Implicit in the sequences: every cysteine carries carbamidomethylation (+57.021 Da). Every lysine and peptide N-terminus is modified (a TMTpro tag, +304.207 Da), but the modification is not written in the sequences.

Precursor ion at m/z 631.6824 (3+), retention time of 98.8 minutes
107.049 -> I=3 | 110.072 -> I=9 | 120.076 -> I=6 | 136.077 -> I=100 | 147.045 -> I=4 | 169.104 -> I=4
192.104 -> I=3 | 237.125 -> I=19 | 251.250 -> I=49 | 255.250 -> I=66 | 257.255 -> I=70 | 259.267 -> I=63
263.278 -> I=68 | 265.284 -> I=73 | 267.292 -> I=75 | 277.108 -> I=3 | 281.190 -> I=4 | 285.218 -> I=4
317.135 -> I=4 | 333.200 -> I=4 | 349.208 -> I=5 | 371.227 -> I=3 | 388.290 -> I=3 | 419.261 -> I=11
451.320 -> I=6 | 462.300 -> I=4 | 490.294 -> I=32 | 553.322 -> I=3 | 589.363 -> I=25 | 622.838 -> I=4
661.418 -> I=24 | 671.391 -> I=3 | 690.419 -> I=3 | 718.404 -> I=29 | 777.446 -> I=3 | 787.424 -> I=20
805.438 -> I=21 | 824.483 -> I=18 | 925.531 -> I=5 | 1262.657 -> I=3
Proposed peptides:
1. NAVESYTYN[Ammonia-loss]IK (likely)
Annotation: 136.08 -> imm. Y, 490.29 -> b2, 718.40 -> b4, 589.36 -> b3, 661.42 -> y3, 805.44 -> b5, 787.42 -> b5-H2O, 824.48 -> y4, 419.26 -> b1, 451.32 -> y1, 925.53 -> y5, 462.30 -> a2, 777.45 -> a5

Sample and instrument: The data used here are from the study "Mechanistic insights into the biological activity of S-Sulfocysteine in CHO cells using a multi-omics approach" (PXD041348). Organism: Cricetulus griseus. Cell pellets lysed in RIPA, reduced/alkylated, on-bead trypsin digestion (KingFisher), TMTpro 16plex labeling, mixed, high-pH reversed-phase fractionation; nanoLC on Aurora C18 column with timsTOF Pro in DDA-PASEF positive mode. The sample: run type: fraction series; strain: CHO-K1 GS; material: cells; extract: tryptic peptides, high pH reversed-phase fraction; fraction: fraction 3. Enzymatic digestion was performed using trypsin. Which instrument? timsTOF Pro.